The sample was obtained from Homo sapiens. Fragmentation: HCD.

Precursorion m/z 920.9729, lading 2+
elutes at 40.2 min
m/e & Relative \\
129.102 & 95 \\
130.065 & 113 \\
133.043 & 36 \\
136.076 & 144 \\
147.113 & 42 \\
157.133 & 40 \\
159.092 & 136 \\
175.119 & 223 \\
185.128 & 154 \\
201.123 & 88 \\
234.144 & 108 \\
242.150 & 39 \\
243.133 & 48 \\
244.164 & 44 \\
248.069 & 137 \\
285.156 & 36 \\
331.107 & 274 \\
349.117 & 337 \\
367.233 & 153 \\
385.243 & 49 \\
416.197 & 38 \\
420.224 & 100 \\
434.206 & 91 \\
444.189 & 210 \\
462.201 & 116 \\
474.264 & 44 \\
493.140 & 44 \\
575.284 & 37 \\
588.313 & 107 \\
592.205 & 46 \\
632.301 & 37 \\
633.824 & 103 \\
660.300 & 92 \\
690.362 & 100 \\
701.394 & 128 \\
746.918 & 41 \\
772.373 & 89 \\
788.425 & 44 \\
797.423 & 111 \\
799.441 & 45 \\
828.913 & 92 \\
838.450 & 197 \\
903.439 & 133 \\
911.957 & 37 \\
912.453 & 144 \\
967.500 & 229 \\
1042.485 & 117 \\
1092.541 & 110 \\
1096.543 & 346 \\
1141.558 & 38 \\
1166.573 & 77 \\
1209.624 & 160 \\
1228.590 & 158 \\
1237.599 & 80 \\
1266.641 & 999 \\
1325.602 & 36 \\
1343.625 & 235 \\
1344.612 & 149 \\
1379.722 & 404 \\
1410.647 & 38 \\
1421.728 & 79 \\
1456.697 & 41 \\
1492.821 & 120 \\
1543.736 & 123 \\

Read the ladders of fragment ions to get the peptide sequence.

Precursor m/z 920.9729, charge 2+, neutral mass 1839.931 Da.

y ions read from the C-terminal end; the starting point is water plus a proton (19.018):
y1 175.119: +156.101 = R
y(n) 474.264: +299.145 = possibly L/I + W
y(n) 588.313: +114.049 = N
y(n) 701.394: +113.081 = L/I
y(n) 838.450: +137.056 = H
y(n) 967.500: +129.050 = E
y(n) 1096.543: +129.043 = E
y(n) 1209.624: +113.081 = L/I
y(n) 1266.641: +57.017 = G
y(n) 1379.722: +113.081 = L/I
y(n) 1492.821: +113.099 = L/I
What is left from the last y ion to MH+: 348.12 = a gap, not read here

Reading the b ions from the N-terminus, with a proton (1.007) as the start:
b2 248.069: +247.062 = possibly C(+57.02) + S
b3 349.117: +101.048 = T
b4 462.201: +113.084 = L/I
b5 575.284: +113.083 = L/I
b6 632.301: +57.017 = G

These singly charged ions give only part of the sequence: {247.062}TLLGLEEHLN{299.145}R. L = Leu or Ile.

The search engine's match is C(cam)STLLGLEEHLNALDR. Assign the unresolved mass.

C(cam)S accounts for the 247.062 gap (calc. 247.063).
ALD accounts for the 299.145 gap (calc. 299.148).
Peptide mass: 1839.915 Da (calculated).

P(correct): 0.90
Fragment matches:
a_1: 133.04
int(AL-CO): 157.13
y_1: 175.12
int(AL): 185.13
int(LE): 243.13
b_2: 248.07
b_3-H2O: 331.11
b_3: 349.12
int(TLLG): 385.24
a_4: 434.21
b_4-H2O: 444.19
b_4: 462.20
y_4: 474.26
b_5: 575.28
y_5: 588.31
b_6: 632.30
y_11^2: 633.82
y_12^2: 690.36
y_6: 701.39
y_13^2: 746.92
y_14-H2O^2: 788.43
y_14^2: 797.42
y_7: 838.45
precursor-H2O^2: 911.96
precursor-NH3^2: 912.45
y_8: 967.50
y_9: 1096.54
y_10: 1209.62
y_11: 1266.64
y_12: 1379.72
y_13: 1492.82